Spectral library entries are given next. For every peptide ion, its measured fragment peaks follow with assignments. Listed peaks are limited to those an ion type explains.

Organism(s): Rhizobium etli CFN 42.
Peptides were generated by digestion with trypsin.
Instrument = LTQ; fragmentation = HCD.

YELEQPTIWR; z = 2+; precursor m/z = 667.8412
136.0762 37 imm. Y
175.1194 15 y1+
215.1396 14 internal-TI
243.1345 16 internal-EL
258.1091 5 internal-EQ
265.1190 46 a2+
293.1139 73 b2+
361.2003 13 y2+
371.1934 7 internal-LEQ
391.7193 5 y6-H2O++
406.1985 14 b3+
474.2847 4 y3+
535.2399 7 b4+
575.3366 5 y4+
672.3840 100 y5+
782.4309 5 y6-H2O+
783.4186 12 y6-NH3+
800.4429 40 y6+
911.4773 6 y7-H2O+
912.4668 5 y7-NH3+
929.4860 49 y7+
1042.5697 58 y8+
1153.6013 4 y9-H2O+
1171.6110 8 y9+
Probability: 99%

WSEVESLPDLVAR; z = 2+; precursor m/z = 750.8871
159.0921 52 imm. W
175.1193 23 y1+
201.1235 10 internal-SL
213.0872 7 internal-PD
217.0825 8 internal-SE
229.1185 10 internal-EV
246.1244 8 a2+
246.1566 9 y2+
256.1083 10 b2-H2O+
274.1189 14 b2+
298.1399 5 internal-SEV-H2O
316.1512 8 internal-SEV
385.1512 37 b3-H2O+
403.1622 22 b3+
458.3096 22 y4+
474.2350 5 a4+
502.2283 7 b4+
670.3893 100 y6+
783.4741 24 y7+
870.5065 69 y8+
981.5409 11 y9-H2O+
999.5486 89 y9+
1080.6001 6 y10-H2O+
1098.6176 49 y10+
1227.6608 32 y11+
1314.6918 32 y12+
Probability: 99%

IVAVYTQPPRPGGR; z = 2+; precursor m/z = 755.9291
175.1194 69 y1+
185.1653 49 a2+
213.1603 57 b2+
284.1977 100 b3+
355.2712 25 a4+
368.7154 23 y7++
383.2665 30 b4+
386.2166 48 y4+
564.8010 25 y10++
614.3341 10 y11++
649.8557 31 y12++
699.3889 12 y13++
719.3975 88 y7-NH3+
736.4238 72 y7+
746.9247 38 parent-H2O++
847.4553 11 y8-NH3+
948.5041 29 y9-NH3+
965.5300 32 y9+
1111.5646 40 y10-NH3+
1125.6482 38 b10+
1128.6011 41 y10+
1210.6365 11 y11-NH3+
1227.6591 10 y11+
1281.6719 11 y12-NH3+
1298.7013 23 y12+
1336.7509 10 b13+
1337.7452 10 b13+ M+1
Probability: 99%

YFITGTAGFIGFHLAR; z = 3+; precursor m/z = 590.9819
110.0717 25 imm. H
120.0812 45 imm. F
136.0762 67 imm. Y
175.1195 38 y1+
246.1568 10 y2+
283.1449 100 a2+
311.1399 52 b2+
359.2410 10 y3+
496.3001 15 y4+
509.2856 11 y9++
623.8401 14 y12++
643.3708 10 y5+
665.3595 10 y13-H2O++
674.3622 19 y13++
700.3914 74 y6+
813.4714 58 y7+
960.5454 18 y8+
1017.5657 50 y9+
1088.6031 27 y10+
1246.6732 15 y12+
Probability: 99%